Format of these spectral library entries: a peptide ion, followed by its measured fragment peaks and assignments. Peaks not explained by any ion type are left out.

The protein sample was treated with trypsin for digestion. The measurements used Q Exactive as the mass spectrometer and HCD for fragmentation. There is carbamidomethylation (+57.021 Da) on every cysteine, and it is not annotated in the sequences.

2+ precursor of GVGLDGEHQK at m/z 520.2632
72.082 (0.150)(imm V)  84.081 (0.219)(imm K-NH3)  86.097 (0.387)(imm L/I)  101.072 (0.048)(imm Q)  129.102 (1.000)(a2)  130.087 (0.070)(y1-NH3)
147.113 (0.146)(y1)  157.097 (0.266)(b2)  214.119 (0.191)(b3)  275.170 (0.057)(y2)  412.235 (0.078)(y3)  413.707 (0.061)(y7^2)
442.218 (0.289)(y8^2)  598.294 (0.160)(y5)  713.321 (0.319)(y6)  826.412 (0.044)(y7)  883.427 (0.347)(y8)
Reliability: 0.99

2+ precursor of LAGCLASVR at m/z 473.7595
72.082 (0.260)(imm V)  86.097 (1.000)(imm L/I)  131.082 (0.058)(internal AS-CO)  157.134 (0.251)(a2)  159.077 (0.079)(internal AS)  175.119 (0.253)(y1)
185.129 (0.158)(b2)  242.151 (0.032)(b3)  258.146 (0.034)(internal ASV)  361.223 (0.029)(y3)  432.257 (0.105)(y4)  545.345 (0.093)(y5)
762.394 (0.208)(y7)  833.430 (0.100)(y8)
Reliability: 0.99

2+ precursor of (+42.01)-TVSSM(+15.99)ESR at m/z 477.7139
72.082 (1.000)(imm V)  74.061 (0.153)(imm T)  84.045 (0.057)(imm E-H2O)  116.071 (0.052)(a1)  144.066 (0.078)(b1)  175.119 (0.284)(y1)
225.123 (0.364)(b2-H2O)  243.135 (0.096)(b2)  262.151 (0.065)(y2)  312.155 (0.042)(b3-H2O)  313.131 (0.052)(y5^2)  391.195 (0.063)(y3)
406.184 (0.064)(y7^2)  538.226 (0.085)(y4)  561.262 (0.063)(y5-CH4SO)  625.261 (0.224)(y5)  648.295 (0.243)(y6-CH4SO)  712.292 (0.527)(y6)
811.361 (0.055)(y7)
Reliability: 0.99

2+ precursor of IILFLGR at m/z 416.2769
86.097 (1.000)(imm L/I)  120.081 (0.041)(imm F)  158.093 (0.011)(y1-NH3)  175.119 (0.074)(y1)  199.181 (0.682)(a2)  227.176 (0.371)(b2)
233.165 (0.039)(internal LF-CO)  261.160 (0.013)(internal LF)  303.194 (0.015)(y5^2)  318.181 (0.013)(internal FLG)  328.199 (0.019)(y3-NH3)  340.260 (0.018)(b3)
345.225 (0.120)(y3)  475.267 (0.015)(y4-NH3)  492.293 (0.341)(y4)  588.349 (0.022)(y5-NH3)  605.377 (0.696)(y5)  718.462 (0.093)(y6)
Reliability: 0.85
Not ruled out: ILLFLGR, 0.10